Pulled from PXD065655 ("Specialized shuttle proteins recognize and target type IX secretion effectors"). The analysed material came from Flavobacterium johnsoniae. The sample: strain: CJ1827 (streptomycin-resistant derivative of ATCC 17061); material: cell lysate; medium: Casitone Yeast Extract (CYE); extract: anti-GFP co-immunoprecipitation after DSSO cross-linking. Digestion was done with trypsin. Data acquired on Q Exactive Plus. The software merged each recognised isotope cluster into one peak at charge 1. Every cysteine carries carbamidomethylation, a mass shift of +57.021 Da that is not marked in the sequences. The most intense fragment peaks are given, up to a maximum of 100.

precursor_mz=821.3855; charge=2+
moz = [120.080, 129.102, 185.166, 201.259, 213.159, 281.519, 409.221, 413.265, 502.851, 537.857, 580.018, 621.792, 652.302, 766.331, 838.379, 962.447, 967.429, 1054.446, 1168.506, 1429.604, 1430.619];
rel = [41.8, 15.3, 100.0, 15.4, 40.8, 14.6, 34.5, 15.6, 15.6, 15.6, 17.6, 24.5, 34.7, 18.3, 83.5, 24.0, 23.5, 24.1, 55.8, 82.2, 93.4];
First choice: VLGGFNSEWQDFSR
Reliability: confident
Elemental formula: C74H104N20O23; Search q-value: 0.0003; Precursor neutral mass: 1640.756 Da; Order not fixed by the main ion series: V1-L2, G3-F5, Q10-D11, F12-R14
Fragment assignments: Imm-F (120.080), a2 (185.166), b2 (213.159), y3 (409.221), y5 (652.302), y6 (838.379), y7 (967.429), y8 (1054.446), y9 (1168.506), y12 (1429.604), y12+i (1430.619)